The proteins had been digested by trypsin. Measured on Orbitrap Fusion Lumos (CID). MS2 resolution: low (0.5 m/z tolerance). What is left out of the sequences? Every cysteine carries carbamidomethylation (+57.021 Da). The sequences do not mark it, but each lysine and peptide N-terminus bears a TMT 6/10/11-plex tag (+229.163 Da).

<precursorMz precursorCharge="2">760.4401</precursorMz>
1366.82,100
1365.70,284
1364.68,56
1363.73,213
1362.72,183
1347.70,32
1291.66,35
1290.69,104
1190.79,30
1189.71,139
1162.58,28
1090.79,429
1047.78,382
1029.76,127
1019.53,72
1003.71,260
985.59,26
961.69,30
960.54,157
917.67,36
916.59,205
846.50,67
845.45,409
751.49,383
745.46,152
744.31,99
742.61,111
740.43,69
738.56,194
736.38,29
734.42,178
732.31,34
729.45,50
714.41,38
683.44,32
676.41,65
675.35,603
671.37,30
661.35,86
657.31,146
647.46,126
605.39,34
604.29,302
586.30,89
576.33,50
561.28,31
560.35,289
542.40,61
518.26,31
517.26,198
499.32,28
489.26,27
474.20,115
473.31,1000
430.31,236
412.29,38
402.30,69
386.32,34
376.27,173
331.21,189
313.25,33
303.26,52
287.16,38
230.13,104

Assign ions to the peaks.
473.31 (y2), 675.35 (b5), 1090.79 (y9), 845.45 (y6), 751.49 (precursor-H2O²⁺), 604.29 (b4), 560.35 (y3), 1003.71 (y8), 430.31 (b2), 916.59 (y7), 517.26 (b3), 331.21 (b1), 734.42 (a6), 376.27 (y1), 960.54 (b8), 657.31 (b5-H2O), 1189.71 (y10), 474.20 (y2 13C), 744.31 (b6-H2O), 586.30 (b4-H2O), 661.35 (y4), 1019.53 (a9), 402.30 (a2), 740.43 (y5-H2O), 846.50 (y6 13C), 676.41 (b5 13C), 542.40 (y3-H2O), 303.26 (a1), 576.33 (a4), 412.29 (b2-H2O), 917.67 (y7 13C), 605.39 (b4 13C), 518.26 (b3 13C), 561.28 (y3 13C), 961.69 (b8 13C), 1190.79 (y10 13C), 499.32 (b3-H2O), 489.26 (a3), 985.59 (y8-H2O)

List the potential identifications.
TVSSASPTSPK [firm, 99%]

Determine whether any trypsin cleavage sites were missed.
Missed sites: 0.